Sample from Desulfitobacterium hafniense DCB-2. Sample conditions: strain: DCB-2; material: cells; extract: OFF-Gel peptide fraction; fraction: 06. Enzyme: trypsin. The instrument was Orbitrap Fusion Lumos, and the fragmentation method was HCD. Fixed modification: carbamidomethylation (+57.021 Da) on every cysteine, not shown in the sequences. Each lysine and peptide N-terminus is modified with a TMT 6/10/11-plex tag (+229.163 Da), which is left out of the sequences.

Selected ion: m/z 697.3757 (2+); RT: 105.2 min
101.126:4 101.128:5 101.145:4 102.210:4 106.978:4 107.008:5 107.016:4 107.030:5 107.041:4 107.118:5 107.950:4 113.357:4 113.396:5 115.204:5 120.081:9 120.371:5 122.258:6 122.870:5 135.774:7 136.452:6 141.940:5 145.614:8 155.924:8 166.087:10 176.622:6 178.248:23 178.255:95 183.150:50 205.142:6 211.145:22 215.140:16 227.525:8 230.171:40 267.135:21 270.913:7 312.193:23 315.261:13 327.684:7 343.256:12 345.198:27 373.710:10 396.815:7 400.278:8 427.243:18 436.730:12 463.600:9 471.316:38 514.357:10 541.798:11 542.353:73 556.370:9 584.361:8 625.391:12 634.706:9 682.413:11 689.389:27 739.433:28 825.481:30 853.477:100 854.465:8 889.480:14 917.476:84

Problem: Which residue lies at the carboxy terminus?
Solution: Phenylalanine, symbol F.

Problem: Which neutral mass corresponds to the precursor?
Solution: Take the m/z, subtract 1.00728, multiply what remains by 2, and you get 1392.737 Da.

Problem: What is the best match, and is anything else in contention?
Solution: LGAAM(ox)GGNPLTF (confident)

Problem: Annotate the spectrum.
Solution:
120.081: Imm-F
166.087: y1
230.171: tag ion
267.135: y2
312.193: PLT internal
315.261: a1
343.256: b1
400.278: b2
471.316: b3
514.357: a4
542.353: b4
625.391: b5-CH4SO
682.413: b6-CH4SO
689.389: b5
739.433: b7-CH4SO
853.477: b8-CH4SO
889.480: a8
917.476: b8

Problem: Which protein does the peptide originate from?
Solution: Glycerol-3-phosphate dehydrogenase [NAD(P)+] (gpsA, Q24VA4), residues 222 to 233.

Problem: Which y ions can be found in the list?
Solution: y1 and y2.

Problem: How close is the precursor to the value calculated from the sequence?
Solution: The calculated value is m/z 697.3710, and the resulting error is +6.8 ppm.